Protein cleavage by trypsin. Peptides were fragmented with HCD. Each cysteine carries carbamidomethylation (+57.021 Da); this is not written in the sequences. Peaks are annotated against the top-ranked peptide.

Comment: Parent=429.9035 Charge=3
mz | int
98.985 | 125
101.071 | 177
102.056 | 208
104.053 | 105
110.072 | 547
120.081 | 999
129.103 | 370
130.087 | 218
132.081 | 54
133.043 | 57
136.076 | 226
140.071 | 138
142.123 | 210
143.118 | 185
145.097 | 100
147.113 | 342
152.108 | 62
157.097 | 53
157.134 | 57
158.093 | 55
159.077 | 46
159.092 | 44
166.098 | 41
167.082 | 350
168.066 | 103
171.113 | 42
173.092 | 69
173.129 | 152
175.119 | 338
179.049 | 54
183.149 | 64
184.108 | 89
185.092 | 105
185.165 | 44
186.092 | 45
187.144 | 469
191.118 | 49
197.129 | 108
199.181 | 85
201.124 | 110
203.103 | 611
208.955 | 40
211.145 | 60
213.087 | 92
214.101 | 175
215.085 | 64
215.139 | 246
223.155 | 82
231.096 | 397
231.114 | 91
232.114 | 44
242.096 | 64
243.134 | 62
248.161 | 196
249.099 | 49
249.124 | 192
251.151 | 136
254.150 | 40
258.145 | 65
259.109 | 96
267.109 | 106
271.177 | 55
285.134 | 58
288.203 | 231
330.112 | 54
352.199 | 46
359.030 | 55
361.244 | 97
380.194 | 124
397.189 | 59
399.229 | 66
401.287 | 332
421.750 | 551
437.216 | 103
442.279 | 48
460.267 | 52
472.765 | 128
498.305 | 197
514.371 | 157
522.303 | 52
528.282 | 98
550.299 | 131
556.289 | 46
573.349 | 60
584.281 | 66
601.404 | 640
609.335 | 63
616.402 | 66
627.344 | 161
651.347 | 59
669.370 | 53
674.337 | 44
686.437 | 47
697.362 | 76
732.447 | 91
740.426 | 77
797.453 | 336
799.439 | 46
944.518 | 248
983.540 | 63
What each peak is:
imm F 120.08
imm H 110.07
a2 187.14
y1-H2O 129.10
y1 147.11
y7 797.45
y8 944.52
b2 215.14
y1-NH3 130.09
imm E 102.06
y4 498.31
y2 248.16
y5 627.34
y8++ 472.77
internal LEH 380.19
b2-H2O 197.13
internal GLEH 437.22
y9-H2O++ 528.28
y3 361.24
y6 740.43
y7++ 399.23
y5-H2O 609.34
internal HLT 352.20
Suggested sequence: ITEFGLEHLTK
How sure: 0.99
Molecular formula: C59H94N14O18
Calculated mass: 1286.6871 Da
Precursor mass error: +1.3 ppm
Matched intensity: 37%
Bonds covered: 9 of 10
Order not shown by the fragments: I1-T2
Probably co-isolated: QMSLLLR (2+, m/z 430.76): y1 175.12, y2 288.20, y3 401.29, y4 514.37, y5 601.40, y6 732.45